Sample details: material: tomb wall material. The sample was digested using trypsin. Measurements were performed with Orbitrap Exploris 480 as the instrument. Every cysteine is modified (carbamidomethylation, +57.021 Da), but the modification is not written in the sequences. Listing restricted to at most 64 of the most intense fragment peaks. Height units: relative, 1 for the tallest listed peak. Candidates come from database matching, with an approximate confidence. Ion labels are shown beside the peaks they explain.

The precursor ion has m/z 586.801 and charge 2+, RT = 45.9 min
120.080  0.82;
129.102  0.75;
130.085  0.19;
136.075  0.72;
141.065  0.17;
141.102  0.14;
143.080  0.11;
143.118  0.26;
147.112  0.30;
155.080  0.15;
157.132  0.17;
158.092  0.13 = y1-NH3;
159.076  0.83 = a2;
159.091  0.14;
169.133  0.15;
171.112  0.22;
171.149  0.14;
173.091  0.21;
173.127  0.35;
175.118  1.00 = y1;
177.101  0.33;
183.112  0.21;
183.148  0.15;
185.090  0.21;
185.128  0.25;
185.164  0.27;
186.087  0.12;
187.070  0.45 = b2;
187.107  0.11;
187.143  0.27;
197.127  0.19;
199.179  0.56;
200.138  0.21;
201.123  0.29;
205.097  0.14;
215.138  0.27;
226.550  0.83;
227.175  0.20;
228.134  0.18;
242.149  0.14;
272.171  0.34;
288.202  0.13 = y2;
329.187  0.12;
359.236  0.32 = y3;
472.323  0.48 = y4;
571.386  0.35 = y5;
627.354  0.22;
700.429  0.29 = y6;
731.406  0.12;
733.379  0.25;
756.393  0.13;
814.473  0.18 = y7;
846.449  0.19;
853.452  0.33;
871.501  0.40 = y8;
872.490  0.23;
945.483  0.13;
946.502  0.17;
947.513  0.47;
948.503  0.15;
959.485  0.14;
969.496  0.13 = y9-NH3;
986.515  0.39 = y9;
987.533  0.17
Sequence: DADGNEVIAIR (confident)
PTMs: none
Calculated mass: 1171.5833 Da
Matched intensity: 28%
Bonds covered: 9 of 10